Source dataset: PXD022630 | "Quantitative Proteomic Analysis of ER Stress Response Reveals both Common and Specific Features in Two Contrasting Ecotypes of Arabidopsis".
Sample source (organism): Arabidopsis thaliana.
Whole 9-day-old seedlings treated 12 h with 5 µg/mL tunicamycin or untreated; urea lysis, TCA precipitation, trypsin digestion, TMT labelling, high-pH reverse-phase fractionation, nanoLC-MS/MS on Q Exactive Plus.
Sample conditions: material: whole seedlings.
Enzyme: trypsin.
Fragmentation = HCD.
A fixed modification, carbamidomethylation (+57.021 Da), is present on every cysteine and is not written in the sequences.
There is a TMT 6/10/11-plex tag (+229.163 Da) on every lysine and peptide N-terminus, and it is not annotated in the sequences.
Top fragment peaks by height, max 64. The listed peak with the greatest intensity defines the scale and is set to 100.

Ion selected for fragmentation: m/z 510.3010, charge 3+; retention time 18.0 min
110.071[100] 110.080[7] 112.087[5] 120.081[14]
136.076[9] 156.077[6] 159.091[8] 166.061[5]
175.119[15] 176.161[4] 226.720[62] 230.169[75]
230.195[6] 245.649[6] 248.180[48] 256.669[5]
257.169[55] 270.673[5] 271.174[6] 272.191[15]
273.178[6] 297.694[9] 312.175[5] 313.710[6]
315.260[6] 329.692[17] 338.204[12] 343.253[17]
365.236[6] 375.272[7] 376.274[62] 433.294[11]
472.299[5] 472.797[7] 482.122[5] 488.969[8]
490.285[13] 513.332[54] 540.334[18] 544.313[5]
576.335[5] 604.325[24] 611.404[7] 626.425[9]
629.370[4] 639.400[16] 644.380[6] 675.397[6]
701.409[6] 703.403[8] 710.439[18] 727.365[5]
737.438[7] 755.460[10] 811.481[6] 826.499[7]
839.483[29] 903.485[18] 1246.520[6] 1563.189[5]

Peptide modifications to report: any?
Yes, it is modified: oxidation on M2.

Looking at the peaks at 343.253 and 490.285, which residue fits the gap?
Spacing 147.032 -> methionine (M) with oxidation, residue mass 147.035.

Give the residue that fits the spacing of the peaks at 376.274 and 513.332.
The spacing comes out at 137.058. That corresponds to histidine (H), residue mass 137.059.

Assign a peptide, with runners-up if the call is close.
{"LM(ox)NVAEIHK": "99%"}

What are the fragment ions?
110.07: imm H; 230.17: tag ion; 257.17: y(2)++; 313.71: y(3)++; 315.26: a(1); 343.25: b(1); 376.27: y(1); 488.97: precursor-CH4SO+++; 490.29: b(2); 513.33: y(2); 540.33: b(3)-CH4SO; 576.34: a(3); 604.33: b(3); 626.43: y(3); 639.40: b(4)-CH4SO; 675.40: a(4); 703.40: b(4); 710.44: b(5)-CH4SO; 737.44: y(4)-H2O; 755.46: y(4); 826.50: y(5); 839.48: b(6)-CH4SO; 903.49: b(6)